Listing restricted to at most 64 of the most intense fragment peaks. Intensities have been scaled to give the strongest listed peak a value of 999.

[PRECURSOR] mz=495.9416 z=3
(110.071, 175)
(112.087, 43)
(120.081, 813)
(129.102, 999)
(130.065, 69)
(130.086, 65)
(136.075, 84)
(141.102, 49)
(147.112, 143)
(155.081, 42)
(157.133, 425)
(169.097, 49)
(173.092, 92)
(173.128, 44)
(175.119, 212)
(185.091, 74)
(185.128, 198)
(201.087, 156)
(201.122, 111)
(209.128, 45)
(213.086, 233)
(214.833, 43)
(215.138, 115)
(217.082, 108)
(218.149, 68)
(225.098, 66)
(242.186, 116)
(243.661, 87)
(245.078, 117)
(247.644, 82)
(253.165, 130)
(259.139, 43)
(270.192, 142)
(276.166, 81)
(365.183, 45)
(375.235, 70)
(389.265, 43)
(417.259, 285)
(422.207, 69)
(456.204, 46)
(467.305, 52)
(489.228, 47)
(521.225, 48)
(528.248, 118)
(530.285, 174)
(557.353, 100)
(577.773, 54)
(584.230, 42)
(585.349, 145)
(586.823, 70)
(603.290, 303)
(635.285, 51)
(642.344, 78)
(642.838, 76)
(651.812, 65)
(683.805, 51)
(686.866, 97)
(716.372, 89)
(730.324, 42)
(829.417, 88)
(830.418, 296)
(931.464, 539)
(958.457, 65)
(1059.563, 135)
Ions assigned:
y7: 931.464
a2: 157.133
y4: 603.290
y6: 830.418
y1: 175.119
b2: 185.128
y8++: 530.285
y8: 1059.563
y11++: 686.866
y5: 716.372
y2: 276.166
y10-H2O++: 642.344
y10-NH3++: 642.838
y9++: 586.823
y3: 375.235
y2-NH3: 259.139
immonium R-NH3: 112.087
Likeliest peptide: LAELKTNIC(nem)VTR
ID confidence: 99%
Modifications: N-ethylmaleimide on C9; Molecular formula: C64H112N18O20S; Matched intensity: 34%; Bonds covered: 11 of 11; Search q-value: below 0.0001; Protein match: Long-chain specific acyl-CoA dehydrogenase, mitochondrial (Acadl, P15650); Position in protein: 334-345; Organism: Rattus norvegicus; Precursor neutral mass: 1484.803 Da; Stretches of unproven order: none

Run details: Taxon: Rattus norvegicus. Experimental condition: material: cardiac mitochondria; treatment: ex vivo ischemia-reperfusion; medium: hyperglycemic Krebs-Henseleit buffer. The digestion used trypsin. The mass spectrometer was Q Exactive HF.